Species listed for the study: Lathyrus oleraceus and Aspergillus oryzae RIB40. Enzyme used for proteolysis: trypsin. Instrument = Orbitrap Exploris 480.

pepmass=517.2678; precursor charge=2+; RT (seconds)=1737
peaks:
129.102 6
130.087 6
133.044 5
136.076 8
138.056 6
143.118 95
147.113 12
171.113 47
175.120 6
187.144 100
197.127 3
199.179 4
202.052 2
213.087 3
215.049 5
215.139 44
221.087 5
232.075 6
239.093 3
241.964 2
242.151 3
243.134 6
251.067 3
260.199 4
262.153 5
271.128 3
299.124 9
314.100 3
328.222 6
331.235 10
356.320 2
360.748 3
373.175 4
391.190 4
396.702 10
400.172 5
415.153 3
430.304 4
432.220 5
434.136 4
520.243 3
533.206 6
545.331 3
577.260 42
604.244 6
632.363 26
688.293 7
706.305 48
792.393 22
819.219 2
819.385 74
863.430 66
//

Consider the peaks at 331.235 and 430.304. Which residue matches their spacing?
Taking the difference yields 99.069, in agreement with valine (V), residue mass 99.068.

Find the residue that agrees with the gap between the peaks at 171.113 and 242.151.
The peaks are 71.038 apart, matching alanine (A) with residue mass 71.037.

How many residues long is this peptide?
10 residues in total.

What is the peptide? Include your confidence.
AVAC(cam)SDVALK
How sure: 0.99

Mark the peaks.
a2 (143.118), y8 (863.430), b2 (171.113), y6 (632.363), y7 (792.393), y1 (147.113), y7^2 (396.702), y3 (331.235), b6 (604.244), int AC(cam) (232.075), y1-NH3 (130.087), y1-H2O (129.102), y8^2 (432.220), immonium C(cam) (133.044), y4 (430.304), int SDVA (373.175), int AC(cam)SD (434.136), y2 (260.199), y5 (545.331), b3 (242.151)
Likely co-fragmented peptide: TLLEGEESR, charge 2, m/z 517.26; its peaks: y1 (175.120), b2 (215.139), y2 (262.153), b3 (328.222), y5 (577.260), y6 (706.305), y7 (819.385)